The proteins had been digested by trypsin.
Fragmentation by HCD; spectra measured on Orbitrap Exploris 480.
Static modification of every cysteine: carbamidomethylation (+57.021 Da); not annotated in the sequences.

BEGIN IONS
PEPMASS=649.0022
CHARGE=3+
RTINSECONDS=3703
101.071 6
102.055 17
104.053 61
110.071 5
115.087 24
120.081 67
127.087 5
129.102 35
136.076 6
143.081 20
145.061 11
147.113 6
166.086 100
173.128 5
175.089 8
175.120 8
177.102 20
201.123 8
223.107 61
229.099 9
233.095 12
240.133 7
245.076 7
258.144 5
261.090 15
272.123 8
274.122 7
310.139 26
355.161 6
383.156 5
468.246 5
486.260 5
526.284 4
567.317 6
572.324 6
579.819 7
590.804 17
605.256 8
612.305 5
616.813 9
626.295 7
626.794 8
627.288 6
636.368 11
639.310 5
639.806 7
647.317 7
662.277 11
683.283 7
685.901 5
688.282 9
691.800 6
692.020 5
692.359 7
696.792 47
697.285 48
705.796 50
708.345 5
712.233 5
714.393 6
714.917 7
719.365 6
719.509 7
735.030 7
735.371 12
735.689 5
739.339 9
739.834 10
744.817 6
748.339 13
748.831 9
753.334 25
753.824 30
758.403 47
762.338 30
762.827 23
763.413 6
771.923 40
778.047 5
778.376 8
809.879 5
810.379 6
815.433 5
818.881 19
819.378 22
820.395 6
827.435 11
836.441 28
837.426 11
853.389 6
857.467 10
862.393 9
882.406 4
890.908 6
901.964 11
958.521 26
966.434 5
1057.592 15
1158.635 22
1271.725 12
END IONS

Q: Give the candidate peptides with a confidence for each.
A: AAMEN[Deamidated]GVLTVTVPKEEQK
Match confidence: 98%

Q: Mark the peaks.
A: 101.071 Imm-Q; 102.055 Imm-E; 104.053 Imm-M; 115.087 a2; 129.102 y1-H2O; 143.081 b2; 147.113 y1; 258.144 y2-NH3; 272.123 int N[Deamidated]GV; 274.122 b3; 579.819 y10 2+; 636.368 y11 2+; 685.901 y12 2+; 758.403 y6; 763.413 y14-NH3 2+; 771.923 y14 2+; 827.435 y15-H2O 2+; 836.441 y15 2+; 857.467 y7; 901.964 y16 2+; 958.521 y8; 1057.592 y9; 1158.635 y10; 1271.725 y11